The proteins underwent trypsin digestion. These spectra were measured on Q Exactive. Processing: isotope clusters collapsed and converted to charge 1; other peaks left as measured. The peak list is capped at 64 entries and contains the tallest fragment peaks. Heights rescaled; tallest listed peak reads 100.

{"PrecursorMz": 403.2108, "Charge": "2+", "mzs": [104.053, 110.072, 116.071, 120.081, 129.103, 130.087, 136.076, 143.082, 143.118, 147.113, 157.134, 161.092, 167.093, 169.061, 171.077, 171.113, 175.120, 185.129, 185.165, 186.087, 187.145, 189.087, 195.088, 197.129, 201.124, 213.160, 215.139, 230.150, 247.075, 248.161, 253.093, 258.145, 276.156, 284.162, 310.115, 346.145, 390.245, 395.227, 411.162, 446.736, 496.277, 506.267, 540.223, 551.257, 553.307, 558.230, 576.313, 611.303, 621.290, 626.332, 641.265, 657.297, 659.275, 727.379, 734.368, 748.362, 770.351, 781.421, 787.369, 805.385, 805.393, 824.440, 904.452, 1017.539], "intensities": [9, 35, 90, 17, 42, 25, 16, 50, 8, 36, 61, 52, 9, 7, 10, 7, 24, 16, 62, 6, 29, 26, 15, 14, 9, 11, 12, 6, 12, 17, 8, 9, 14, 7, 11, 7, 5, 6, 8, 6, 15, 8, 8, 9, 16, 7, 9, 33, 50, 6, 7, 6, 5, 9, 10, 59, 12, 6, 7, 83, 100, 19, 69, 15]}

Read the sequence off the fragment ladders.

The precursor ion at m/z 403.2108 carries charge 2+, so its neutral mass is 804.407 Da.

y ladder from the C-terminus, baseline water + proton = 19.018:
y1 147.113: +128.095 = K
y2 276.156: +129.043 = E
y4 506.267: +230.111 = possibly M + V (order not shown)
y5 621.290: +115.023 = D
y6 734.368: +113.078 = L/I
Going from the last y ion to the whole peptide (MH+): 71.05 = A

Result: ALD[gap 230.111]EK, incomplete where a mass is shown. L = Leu or Ile.

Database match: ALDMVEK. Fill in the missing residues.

MV weighs 230.109, for the gap of 230.111.
The whole peptide comes to 804.405 Da, against 804.407 measured.

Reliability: 99%
Ion assignments: 157.134 -> a2+ | 621.290 -> y5+ | 129.103 -> y1-H2O+ | 147.113 -> y1+ | 130.087 -> y1-NH3+ | 185.129 -> b2+ | 276.156 -> y2+ | 734.368 -> y6+ | 104.053 -> imm(M) | 258.145 -> y2-H2O+ | 506.267 -> y4+